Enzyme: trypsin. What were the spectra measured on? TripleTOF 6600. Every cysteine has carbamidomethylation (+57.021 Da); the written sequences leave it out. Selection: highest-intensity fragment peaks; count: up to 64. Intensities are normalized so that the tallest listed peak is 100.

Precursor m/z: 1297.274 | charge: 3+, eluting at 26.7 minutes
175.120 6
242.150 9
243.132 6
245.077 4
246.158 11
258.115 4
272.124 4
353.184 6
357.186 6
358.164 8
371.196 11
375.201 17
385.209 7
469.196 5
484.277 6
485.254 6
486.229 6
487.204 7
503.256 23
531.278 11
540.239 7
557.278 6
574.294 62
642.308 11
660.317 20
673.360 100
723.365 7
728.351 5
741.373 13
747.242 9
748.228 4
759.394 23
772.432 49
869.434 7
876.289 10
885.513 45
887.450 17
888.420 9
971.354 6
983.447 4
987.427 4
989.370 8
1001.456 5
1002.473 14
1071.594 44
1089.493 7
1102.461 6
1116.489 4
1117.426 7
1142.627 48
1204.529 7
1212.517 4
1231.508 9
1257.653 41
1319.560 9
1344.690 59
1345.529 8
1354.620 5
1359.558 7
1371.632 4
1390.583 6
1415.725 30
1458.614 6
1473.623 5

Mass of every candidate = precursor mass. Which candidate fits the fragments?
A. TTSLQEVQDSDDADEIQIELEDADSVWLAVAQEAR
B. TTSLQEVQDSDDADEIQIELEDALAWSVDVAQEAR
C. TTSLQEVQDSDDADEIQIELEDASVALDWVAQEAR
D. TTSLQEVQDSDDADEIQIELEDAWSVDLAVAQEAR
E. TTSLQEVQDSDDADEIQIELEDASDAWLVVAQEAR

TTSLQEVQDSDDADEIQIELEDASDAWLVVAQEAR, choice E. The counts of b and y ions that match are 18 for A, 17 for B, 18 for C, 18 for D and 22 for E.

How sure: 99%
Labelled peaks:
- y1, 175.120
- int(LQ), 242.150
- y4-H2O++, 243.132
- int(DE), 245.077
- y2, 246.158
- b3-H2O, 272.124
- y3-H2O, 357.186
- int(DEI), 358.164
- y3, 375.201
- b4-H2O, 385.209
- int(EIQI), 484.277
- y4-H2O, 485.254
- y4-NH3, 486.229
- int(ELED), 487.204
- y4, 503.256
- b5, 531.278
- y5, 574.294
- b6-H2O, 642.308
- b6, 660.317
- y6, 673.360
- b7-H2O, 741.373
- b7, 759.394
- y7, 772.432
- b8-H2O, 869.434
- y8, 885.513
- b8, 887.450
- b9, 1002.473
- y9, 1071.594
- b10, 1089.493
- y10, 1142.627
- b11, 1204.529
- y11, 1257.653
- b12, 1319.560
- y12, 1344.690
- b13, 1390.583
- y13, 1415.725